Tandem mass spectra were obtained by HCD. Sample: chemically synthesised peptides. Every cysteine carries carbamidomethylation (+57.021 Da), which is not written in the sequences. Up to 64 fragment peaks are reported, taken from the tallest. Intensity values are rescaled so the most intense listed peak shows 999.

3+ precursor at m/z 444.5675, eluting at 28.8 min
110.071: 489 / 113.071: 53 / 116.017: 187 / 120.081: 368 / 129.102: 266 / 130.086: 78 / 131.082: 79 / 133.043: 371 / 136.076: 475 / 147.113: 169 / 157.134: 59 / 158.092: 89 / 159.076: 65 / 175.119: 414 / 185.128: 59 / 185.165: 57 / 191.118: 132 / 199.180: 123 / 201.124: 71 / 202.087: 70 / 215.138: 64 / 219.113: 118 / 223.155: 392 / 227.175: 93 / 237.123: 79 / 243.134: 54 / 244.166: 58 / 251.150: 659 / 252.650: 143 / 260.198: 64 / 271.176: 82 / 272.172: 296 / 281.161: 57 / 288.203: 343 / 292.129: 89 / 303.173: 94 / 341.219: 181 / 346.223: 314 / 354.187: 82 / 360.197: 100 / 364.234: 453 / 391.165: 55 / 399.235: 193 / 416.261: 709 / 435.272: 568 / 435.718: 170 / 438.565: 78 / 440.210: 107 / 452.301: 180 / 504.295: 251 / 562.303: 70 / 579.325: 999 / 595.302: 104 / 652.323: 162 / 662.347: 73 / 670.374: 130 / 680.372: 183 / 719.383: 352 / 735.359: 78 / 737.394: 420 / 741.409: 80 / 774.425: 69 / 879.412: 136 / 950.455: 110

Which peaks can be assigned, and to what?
{"175.119": "y1 +R", "288.203": "y2 +L", "416.261": "y3 +Q", "579.325": "y4 +Y", "680.372": "y5 +T", "737.394": "y6 +G", "251.150": "b2 +HL", "364.234": "b3 +L", "435.272": "b4 +A", "595.302": "b5 +C", "652.323": "b6 +G", "158.092": "y1-NH3", "271.176": "y2-NH3", "399.235": "y3-NH3", "562.303": "y4-NH3", "719.383": "y6-H2O", "360.197": "y6-H2O 2+", "879.412": "y7-H2O", "440.210": "y7-H2O 2+", "950.455": "y8-H2O", "346.223": "b3-H2O", "735.359": "b7-H2O", "223.155": "a2", "438.565": "parent-H2O 3+", "131.082": "internal-GT-CO", "157.134": "internal-LA-CO", "159.076": "internal-GT", "185.128": "internal-LA", "199.180": "internal-LL-CO", "227.175": "internal-LL", "292.129": "internal-YQ", "110.071": "H immonium", "133.043": "C(cam) immonium", "136.076": "Y immonium"}

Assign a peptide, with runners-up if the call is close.
HLLACGTYQLR
P(correct): 0.99

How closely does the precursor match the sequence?
The mass error is -0.7 ppm, as the calculated m/z is 444.5678.

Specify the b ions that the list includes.
b2, b3, b4, b5 and b6.

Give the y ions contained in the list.
y1, y2, y3, y4, y5 and y6.

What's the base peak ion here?
m/z 579.325 = y4; the last 4 residues (YQLR), charge 1+.